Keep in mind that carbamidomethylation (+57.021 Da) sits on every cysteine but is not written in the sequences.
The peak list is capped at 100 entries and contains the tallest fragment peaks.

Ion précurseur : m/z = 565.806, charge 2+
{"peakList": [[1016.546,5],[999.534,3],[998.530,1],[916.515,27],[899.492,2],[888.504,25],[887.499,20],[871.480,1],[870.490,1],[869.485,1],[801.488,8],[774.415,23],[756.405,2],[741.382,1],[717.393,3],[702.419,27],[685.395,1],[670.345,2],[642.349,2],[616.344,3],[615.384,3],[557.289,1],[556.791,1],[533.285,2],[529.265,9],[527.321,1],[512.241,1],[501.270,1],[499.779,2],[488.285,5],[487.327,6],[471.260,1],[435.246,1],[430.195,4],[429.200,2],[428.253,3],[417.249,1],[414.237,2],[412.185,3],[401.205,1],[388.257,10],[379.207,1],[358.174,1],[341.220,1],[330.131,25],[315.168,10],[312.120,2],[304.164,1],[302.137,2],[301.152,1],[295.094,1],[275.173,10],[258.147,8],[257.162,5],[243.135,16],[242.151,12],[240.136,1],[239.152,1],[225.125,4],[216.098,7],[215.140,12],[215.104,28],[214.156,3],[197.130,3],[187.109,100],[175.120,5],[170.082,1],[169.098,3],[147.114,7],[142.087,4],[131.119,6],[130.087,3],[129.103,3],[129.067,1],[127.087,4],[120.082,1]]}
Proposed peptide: DVDVSQVIQK
Posterior probability: 99%
Modifications: none
Theoretical neutral mass: 1129.5979 Da
Backbone bonds with an ion: 8 of 9
Residues the ladder does not order: D1-V2
Peak annotations: 129.103 is y1-H2O+; 130.087 is y1-NH3+; 147.114 is y1+; 187.109 is a2+; 214.156 is int. IQ-CO; 215.104 is b2+; 216.098 is int. SQ; 242.151 is int. IQ; 257.162 is y2-H2O+; 258.147 is y2-NH3+; 275.173 is y2+; 302.137 is a3+; 312.120 is b3-H2O+; 315.168 is int. VSQ; 330.131 is b3+; 341.220 is int. QVI; 388.257 is y3+; 401.205 is a4+; 414.237 is int. VSQV; 428.253 is int. SQVI; 429.200 is b4+; 430.195 is int. DVSQ; 487.327 is y4+; 499.779 is y9-NH3++; 615.384 is y5+; 685.395 is y6-NH3+; 702.419 is y6+; 801.488 is y7+; 899.492 is y8-NH3+; 916.515 is y8+

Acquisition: Digestion: trypsin. The fragmentation method was HCD, and the measurements were made on Orbitrap Exploris 480.